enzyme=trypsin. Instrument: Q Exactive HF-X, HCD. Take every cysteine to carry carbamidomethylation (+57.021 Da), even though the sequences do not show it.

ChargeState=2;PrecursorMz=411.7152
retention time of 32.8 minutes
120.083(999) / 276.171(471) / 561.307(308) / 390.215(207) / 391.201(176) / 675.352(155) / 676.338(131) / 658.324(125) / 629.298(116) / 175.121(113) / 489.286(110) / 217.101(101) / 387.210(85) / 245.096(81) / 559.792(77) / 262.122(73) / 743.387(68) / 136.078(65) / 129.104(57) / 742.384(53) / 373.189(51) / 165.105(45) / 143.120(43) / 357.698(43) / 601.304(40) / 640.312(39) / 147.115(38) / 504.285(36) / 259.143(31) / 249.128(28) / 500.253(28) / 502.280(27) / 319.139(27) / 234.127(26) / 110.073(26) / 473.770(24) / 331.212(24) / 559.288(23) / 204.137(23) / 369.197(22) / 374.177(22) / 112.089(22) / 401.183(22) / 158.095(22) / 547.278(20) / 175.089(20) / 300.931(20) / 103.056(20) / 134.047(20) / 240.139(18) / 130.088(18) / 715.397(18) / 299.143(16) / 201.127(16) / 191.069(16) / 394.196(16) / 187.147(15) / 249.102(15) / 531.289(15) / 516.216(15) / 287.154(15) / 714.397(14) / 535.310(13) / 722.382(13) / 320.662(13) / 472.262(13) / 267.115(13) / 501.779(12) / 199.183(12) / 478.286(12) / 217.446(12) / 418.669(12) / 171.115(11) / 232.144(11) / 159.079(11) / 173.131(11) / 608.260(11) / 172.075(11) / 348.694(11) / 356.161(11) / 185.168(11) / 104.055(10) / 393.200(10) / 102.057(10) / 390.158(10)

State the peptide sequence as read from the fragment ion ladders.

For precursor m/z 411.7152 and charge 2+: neutral mass 821.416 Da.

y-ion ladder, read starting at the C-terminus, from H2O plus a proton (19.018):
y1 175.121: +156.103 = R
y2 276.171: +101.050 = T
y3 391.201: +115.030 = D
y4 504.285: +113.084 = L/I
y5 561.307: +57.022 = G
y6 675.352: +114.045 = N
Gap from the last y ion to MH+: 147.07 = F

The matching peptide is FNGIDTR; 821.403 Da is its calculated mass. The steps do not tell L from I, so the letters chosen there are not shown by the ladders.

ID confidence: high
Assigned peaks: y1 175.121, y2 276.171, y3 391.201, y4 504.285, y5 561.307, y6 675.352, b2 262.122, y1-NH3 158.095, y2-NH3 259.143, y3-H2O 373.189, y6-NH3 658.324, b2-NH3 245.096, a2 234.127, internal GI-CO 143.120, internal GI 171.115, internal NG 172.075, imm(R-NH3) 112.089, imm(F) 120.083
Further peaks fit a co-eluting peptide: LDRDELVNTR, 3+, precursor 410.89. Ions: y3 390.215, y4 489.286, b4 500.253, b5 629.298, b6 742.384